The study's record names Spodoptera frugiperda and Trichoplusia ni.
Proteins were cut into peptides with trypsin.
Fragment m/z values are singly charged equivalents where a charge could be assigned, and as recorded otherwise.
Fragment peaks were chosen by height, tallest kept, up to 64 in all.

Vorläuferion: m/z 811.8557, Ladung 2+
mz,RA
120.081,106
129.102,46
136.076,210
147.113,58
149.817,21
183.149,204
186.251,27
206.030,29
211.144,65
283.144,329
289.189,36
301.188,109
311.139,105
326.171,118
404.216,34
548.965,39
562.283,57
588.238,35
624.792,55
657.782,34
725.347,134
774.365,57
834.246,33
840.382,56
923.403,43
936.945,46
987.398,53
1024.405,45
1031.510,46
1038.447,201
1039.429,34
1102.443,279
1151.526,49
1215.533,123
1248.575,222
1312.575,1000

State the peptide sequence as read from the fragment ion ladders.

The neutral mass of the precursor (m/z 811.8557, 2+) is 1621.697 Da.

The y-ion series, read from the C-terminus, with a start of 19.018 (water plus a proton):
y1 147.113: +128.095 = K
y3 289.189: +142.076 = tentatively A + A
y4 404.216: +115.027 = D
y6 562.283: +158.067 = maybe A + S, or G + T; order not shown
y7 725.347: +163.064 = Y
y8 840.382: +115.035 = D
y9 987.398: +147.016 = M(+15.99)
y10 1102.443: +115.045 = D
y11 1215.533: +113.090 = L/I
y12 1312.575: +97.042 = P
End of the y ladder to MH+: 310.13 = maybe F + Y; order not shown

Reading, N- to C-terminus: <310.13>PLDM[Oxidation]DY<158.067>D<142.076>K (unresolved stretches are given as masses). Each L may be isoleucine.

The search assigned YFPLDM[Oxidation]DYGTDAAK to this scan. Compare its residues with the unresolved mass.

310.13 = YF (calculated 310.132)
158.067 = GT (calculated 158.069)
142.076 = AA (calculated 142.074)
Peptide mass: 1621.697 Da (calculated).

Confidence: 0.99
Fragment ions:
120.081 immonium F
129.102 y1-H2O
136.076 immonium Y
147.113 y1
183.149 internal-PL-CO
211.144 internal-PL
283.144 a2
289.189 y3
311.139 b2
326.171 internal-PLD
404.216 y4
562.283 y6
588.238 internal-PLDM[Oxidation]D
725.347 y7
840.382 y8
987.398 y9
1038.447 y10-CH4SO
1102.443 y10
1151.526 y11-CH4SO
1215.533 y11
1248.575 y12-CH4SO
1312.575 y12